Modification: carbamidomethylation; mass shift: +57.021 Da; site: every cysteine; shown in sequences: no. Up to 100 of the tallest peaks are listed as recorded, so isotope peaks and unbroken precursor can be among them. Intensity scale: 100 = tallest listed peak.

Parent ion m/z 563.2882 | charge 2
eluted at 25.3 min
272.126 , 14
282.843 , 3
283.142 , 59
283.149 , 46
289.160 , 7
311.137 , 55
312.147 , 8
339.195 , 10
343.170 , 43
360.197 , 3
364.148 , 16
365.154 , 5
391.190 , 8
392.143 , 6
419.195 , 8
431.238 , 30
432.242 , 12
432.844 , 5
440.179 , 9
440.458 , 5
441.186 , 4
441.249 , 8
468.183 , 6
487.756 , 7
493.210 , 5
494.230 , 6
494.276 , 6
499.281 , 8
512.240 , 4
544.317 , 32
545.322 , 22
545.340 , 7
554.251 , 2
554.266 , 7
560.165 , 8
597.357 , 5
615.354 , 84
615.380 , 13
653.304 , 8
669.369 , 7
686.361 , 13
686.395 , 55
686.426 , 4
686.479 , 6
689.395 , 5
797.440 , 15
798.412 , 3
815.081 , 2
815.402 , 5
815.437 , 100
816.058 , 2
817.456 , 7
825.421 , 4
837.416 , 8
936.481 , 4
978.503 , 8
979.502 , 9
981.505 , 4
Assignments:
- 289.16: y3 +GGR
- 360.20: y4 +A
- 431.24: y5 +A
- 544.32: y6 +I
- 615.35: y7 +A
- 686.40: y8 +A
- 815.44: y9 +E
- 978.50: y10 +Y
- 311.14: b2 +FY
- 440.18: b3 +E
- 837.42: b8
- 343.17: y4-NH3
- 669.37: y8-NH3
- 798.41: y9-NH3
- 493.21: b4-H2O
- 283.14: a2
- 364.15: int(YEA)
- 365.15: int(YEA) iso1
- 432.24: y5 iso1
- 441.19: b3 iso1
- 545.32: y6 iso1
- 979.50: y10 iso1
Hits: {"FYEAAIAAGGR": 0.99}
Neutral mass: 1124.562 Da
Order taken from the database: G9-R11

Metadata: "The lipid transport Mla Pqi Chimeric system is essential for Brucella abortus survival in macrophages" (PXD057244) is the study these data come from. The sample material stems from Brucella abortus. The sample: material: cell lysate; extract: Strep-tag affinity pull-down of MpcA (MagStrep XT beads). Proteins were proteolysed with trypsin. The instrument used was timsTOF Pro.